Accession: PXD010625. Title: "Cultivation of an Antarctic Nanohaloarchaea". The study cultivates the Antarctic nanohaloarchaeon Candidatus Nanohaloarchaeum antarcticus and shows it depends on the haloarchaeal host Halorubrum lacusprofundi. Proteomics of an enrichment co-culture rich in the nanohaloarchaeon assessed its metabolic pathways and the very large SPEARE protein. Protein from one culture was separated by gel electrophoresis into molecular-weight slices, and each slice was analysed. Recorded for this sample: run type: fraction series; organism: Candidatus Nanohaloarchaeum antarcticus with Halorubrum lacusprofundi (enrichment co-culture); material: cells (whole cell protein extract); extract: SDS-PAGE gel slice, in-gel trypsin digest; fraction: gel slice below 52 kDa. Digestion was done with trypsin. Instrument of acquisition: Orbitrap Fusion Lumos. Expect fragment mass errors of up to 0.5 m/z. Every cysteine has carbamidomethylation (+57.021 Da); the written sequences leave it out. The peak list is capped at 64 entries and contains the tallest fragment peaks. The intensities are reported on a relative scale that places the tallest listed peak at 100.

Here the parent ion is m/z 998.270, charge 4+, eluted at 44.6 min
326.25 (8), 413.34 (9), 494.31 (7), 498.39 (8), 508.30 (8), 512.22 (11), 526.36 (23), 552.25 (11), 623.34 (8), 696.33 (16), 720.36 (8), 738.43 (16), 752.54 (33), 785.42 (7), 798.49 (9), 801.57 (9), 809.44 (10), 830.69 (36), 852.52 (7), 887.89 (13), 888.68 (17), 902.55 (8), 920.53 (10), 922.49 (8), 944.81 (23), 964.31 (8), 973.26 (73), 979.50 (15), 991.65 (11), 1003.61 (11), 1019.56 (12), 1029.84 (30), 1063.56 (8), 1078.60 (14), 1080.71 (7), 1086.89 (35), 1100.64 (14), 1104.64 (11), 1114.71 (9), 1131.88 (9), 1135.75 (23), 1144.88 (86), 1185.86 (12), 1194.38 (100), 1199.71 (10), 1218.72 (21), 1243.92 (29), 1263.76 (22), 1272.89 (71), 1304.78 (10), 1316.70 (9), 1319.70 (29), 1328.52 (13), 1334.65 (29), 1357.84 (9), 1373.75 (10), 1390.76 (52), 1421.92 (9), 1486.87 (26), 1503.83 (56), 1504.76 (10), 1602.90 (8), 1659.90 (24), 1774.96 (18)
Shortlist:
1. LSPDLPEPAVEDALGVVDDLGLDGVIATNTTTSRPNSLK - 99%
Chemical formula: C172H285N45O63
Explained intensity: 68%
Backbone bonds with an ion: 25 of 38
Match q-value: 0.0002
Measured neutral mass: 3989.051 Da
Order taken from the database: L1-D4, E7-A9, D12-A13, L14-G15, S33-K39
Fragment matches: 801.57 is y(7); 902.55 is y(8); 1003.61 is y(9); 1104.64 is y(10); 1218.72 is y(11); 1319.70 is y(12); 1390.76 is y(13); 1503.83 is y(14); 1602.90 is y(15); 1659.90 is y(16); 830.69 is y(16)^2; 1774.96 is y(17); 944.81 is y(18)^2; 973.26 is y(19)^2; 1029.84 is y(20)^2; 1086.89 is y(21)^2; 1144.88 is y(22)^2; 1194.38 is y(23)^2; 1243.92 is y(24)^2; 1421.92 is y(28)^2; 413.34 is b(4); 526.36 is b(5); 623.34 is b(6); 920.53 is b(9); 1019.56 is b(10); 1334.65 is b(13); 1373.75 is y(13)-NH3; 1135.75 is y(22)-H2O^2; 508.30 is b(5)-H2O; 1316.70 is b(13)-H2O; 498.39 is a(5); 752.54 is b(7) or y(14)^2; 991.65 is a(10) or y(29)^3; 1185.86 is b(24)-H2O^2 or y(23)-NH3^2